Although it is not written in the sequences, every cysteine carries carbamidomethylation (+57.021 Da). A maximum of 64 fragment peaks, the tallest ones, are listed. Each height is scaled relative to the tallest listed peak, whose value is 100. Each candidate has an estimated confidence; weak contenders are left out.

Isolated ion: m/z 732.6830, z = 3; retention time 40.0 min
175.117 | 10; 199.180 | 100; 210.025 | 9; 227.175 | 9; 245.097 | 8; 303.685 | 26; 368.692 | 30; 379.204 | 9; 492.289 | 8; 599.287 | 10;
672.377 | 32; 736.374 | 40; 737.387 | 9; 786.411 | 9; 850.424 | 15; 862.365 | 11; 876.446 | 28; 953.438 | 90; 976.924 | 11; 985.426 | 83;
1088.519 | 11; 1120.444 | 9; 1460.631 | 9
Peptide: LIGGSRYEPDEENPM[Oxidation]LGFR
Conf.: fairly confident, 90%
PTMs: oxidation on M15 | Monoisotopic mass: 2195.0317 Da | Precursor error: -2.1 ppm
Labelled peaks: 175.117 y1, 379.204 y3, 492.289 y4, 736.374 y6, 368.692 y6²⁺, 850.424 y7, 985.426 y17²⁺, 227.175 b2, 876.446 b8, 1088.519 b10, 1460.631 b13, 672.377 y6-CH4SO, 976.924 y17-NH3²⁺, 199.180 a2

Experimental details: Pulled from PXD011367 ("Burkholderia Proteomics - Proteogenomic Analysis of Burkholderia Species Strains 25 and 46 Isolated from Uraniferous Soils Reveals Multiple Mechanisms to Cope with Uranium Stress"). The sample material stems from Burkholderia sp. H5.7(2011). Experimental condition: strain: SRS-46; genome: SAMN08567954; material: cells; treatment: uranyl nitrate; dose: 1000 µM uranium; time: 1 day; medium: 4 M medium with 0.04% yeast extract. enzyme=trypsin. Recorded on Q Exactive.